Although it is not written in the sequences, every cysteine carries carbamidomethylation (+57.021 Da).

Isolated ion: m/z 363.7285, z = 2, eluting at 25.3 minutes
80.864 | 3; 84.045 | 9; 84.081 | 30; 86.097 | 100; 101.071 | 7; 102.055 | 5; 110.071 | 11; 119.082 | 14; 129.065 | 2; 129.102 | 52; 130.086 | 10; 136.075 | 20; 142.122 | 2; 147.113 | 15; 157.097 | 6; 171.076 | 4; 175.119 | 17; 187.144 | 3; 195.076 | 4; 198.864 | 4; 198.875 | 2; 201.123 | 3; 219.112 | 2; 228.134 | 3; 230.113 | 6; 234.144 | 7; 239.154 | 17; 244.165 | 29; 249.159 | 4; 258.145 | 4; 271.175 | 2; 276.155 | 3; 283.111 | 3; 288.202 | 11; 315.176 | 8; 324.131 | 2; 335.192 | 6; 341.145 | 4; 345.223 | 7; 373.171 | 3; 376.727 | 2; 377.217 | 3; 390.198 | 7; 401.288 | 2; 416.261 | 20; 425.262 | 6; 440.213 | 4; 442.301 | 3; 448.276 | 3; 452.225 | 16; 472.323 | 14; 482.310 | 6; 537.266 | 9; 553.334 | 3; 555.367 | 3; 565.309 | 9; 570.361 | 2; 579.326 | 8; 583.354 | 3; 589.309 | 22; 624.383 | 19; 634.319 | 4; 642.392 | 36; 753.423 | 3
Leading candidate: GVQVVPK (90%)
Monoisotopic mass: 725.4436 Da
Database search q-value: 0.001
Protein's organism: Schistosoma mansoni
Measured neutral mass: 725.442 Da
Order taken from the database: G1-V2
Peak labels: imm Q-NH3 = 84.045; imm K-NH3 = 84.081; imm Q = 101.071; a2 = 129.102; y1-NH3 = 130.086; y1 = 147.113; b2 = 157.097; y2 = 244.165; y4 = 442.301; y5-NH3 = 553.334; y5 = 570.361

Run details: Sample source (organism): Schistosoma mansoni. Sample details: material: esophageal fragment of adult worm; time: adult, 45 days after mouse infection. Enzymatic digestion was performed using trypsin. Data were collected on Q Exactive HF.